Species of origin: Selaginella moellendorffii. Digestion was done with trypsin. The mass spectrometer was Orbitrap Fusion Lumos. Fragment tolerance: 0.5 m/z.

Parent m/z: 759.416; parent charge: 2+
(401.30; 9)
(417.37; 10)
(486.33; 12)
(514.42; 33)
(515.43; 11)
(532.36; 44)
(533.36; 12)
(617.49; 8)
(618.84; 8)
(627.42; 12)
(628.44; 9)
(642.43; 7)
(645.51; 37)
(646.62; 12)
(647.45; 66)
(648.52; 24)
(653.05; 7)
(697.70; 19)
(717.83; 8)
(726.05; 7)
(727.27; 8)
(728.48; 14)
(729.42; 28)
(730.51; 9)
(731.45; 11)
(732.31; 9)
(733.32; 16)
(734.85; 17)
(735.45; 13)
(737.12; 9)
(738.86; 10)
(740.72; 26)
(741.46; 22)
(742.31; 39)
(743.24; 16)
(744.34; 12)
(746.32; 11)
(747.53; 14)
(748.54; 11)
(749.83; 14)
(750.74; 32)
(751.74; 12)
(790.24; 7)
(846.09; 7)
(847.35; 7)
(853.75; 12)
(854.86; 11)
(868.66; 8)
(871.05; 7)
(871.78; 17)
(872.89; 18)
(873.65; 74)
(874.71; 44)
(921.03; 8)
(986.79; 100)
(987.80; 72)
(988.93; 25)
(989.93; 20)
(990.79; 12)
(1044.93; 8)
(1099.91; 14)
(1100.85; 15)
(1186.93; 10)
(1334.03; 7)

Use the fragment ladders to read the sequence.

Since the precursor at m/z 759.416 has charge 2+, its neutral mass is 1516.817 Da.

The y ladder begins at 19.018 (water plus a proton) and is read from the C-terminus:
y(n) 417.37: +398.35 = a gap, left open
y(n) 647.45: +230.08 = a mass that would fit D + D, or E + T, or M + V
y(n) 873.65: +226.20 = a mass that would fit E + P, or L/I + L/I
y(n) 986.79: +113.14 = L/I
y(n) 1099.91: +113.12 = L/I
y(n) 1186.93: +87.02 = S
y(n) 1334.03: +147.10 = F
MH+ - last y ion: 183.79 = a mass that would fit A + L/I, or P + S

b ions: N-terminus first, starting mass one proton (1.007):
b(n) 645.51: +644.50 = a gap, left open
b(n) 871.78: +226.27 = a mass that would fit E + P, or L/I + L/I

These singly charged ions give only part of the sequence: <gap 183.79>FSLL<gap 226.27><gap 230.08><gap 398.35>. L = Leu or Ile.

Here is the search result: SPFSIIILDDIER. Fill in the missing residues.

SP accounts for the 183.79 gap (calc. 184.085).
IL accounts for the 226.27 gap (calc. 226.168).
DD accounts for the 230.08 gap (calc. 230.054).
IER accounts for the 398.35 gap (calc. 398.228).
Peptide mass: 1516.814 Da (calculated).

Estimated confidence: 0.99
Peak labels: 401.30 is b4-H2O | 417.37 is y3 | 514.42 is b5-H2O | 515.43 is b5-H2O isotope | 532.36 is y4 or b5 | 617.49 is a6 | 627.42 is b6-H2O | 645.51 is b6 | 646.62 is b6 isotope | 647.45 is y5 | 648.52 is y5 isotope | 740.72 is b7-H2O | 750.74 is precursor-H2O++ | 853.75 is b8-H2O | 871.78 is b8 | 873.65 is y7 | 874.71 is y7 isotope | 986.79 is y8 | 987.80 is y8 isotope | 1099.91 is y9 | 1186.93 is y10 | 1334.03 is y11